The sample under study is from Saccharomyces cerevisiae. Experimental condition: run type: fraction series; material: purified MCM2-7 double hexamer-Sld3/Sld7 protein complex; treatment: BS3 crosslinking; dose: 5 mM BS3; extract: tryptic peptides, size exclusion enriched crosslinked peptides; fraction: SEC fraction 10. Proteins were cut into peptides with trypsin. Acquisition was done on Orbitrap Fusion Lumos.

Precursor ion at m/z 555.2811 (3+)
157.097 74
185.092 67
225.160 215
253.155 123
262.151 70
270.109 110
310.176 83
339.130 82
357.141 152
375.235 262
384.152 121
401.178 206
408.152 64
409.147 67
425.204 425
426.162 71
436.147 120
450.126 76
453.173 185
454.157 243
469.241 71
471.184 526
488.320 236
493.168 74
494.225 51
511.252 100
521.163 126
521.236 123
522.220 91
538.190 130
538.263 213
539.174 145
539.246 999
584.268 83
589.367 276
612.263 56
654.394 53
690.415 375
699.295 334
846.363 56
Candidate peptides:
1) SPGDNIDFQTTILSR - 99%
Elemental formula: C71H114N20O26
Calculated monoisotopic mass: 1662.8213 Da
Error: +0.1 ppm
Matched intensity: 48%
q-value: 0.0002
Taxon: Saccharomyces cerevisiae
Identified fragments: [(157.097, "a2"), (185.092, "b2"), (262.151, "y2"), (270.109, "internal PGD"), (339.130, "b4-18"), (357.141, "b4"), (375.235, "y3"), (384.152, "internal PGDN"), (453.173, "b5-18"), (454.157, "b5-17"), (471.184, "b5"), (488.320, "y4"), (584.268, "b6"), (589.367, "y5"), (612.263, "internal PGDNID"), (690.415, "y6"), (699.295, "b7"), (846.363, "b8")]